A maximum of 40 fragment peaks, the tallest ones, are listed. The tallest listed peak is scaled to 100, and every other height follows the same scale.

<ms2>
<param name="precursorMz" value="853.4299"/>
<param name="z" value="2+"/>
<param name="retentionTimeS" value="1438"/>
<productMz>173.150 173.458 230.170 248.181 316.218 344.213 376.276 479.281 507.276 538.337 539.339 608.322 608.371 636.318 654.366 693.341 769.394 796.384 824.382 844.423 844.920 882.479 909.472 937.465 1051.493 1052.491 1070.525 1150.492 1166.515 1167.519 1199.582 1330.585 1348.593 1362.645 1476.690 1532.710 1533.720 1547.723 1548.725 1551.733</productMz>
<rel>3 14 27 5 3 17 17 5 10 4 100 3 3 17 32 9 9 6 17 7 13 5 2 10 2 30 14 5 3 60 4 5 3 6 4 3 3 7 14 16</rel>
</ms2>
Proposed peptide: (+229.16)-NYEGMIDN(+0.98)YK(+229.16)
Confidence in the match: 99%
Alternatives: none
Modifications: a TMT 6/10/11-plex tag on the N-terminus, deamidation on N8 and a TMT 6/10/11-plex tag on K10
Elemental formula: C70[13C]8H118N14[15N]2O24S
Calculated monoisotopic mass: 1704.8435 Da
Species: Homo sapiens
Peak annotations:
376.276  y(1)
539.339  y(2)
654.366  y(3)
769.394  y(4)
882.479  y(5)
1199.582  y(8)
1362.645  y(9)
344.213  b(1)
507.276  b(2)
636.318  b(3)
693.341  b(4)
824.382  b(5)
937.465  b(6)
1052.491  b(7)
1167.519  b(8)
1330.585  b(9)
1150.492  b(8)-NH3
316.218  a(1)
479.281  a(2)
608.322  a(3)
796.384  a(5)
909.472  a(6)
844.423  prec-H2O 2+
844.920  prec-NH3 2+
230.170  whole tag

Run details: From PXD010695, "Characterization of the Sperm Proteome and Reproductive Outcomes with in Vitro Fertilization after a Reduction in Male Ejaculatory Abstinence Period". This one is from Homo sapiens. Sample details: material: sperm from semen; clinical group: normal. Protein cleavage by trypsin. Peptides were fragmented with HCD and the spectra were recorded on Orbitrap Fusion.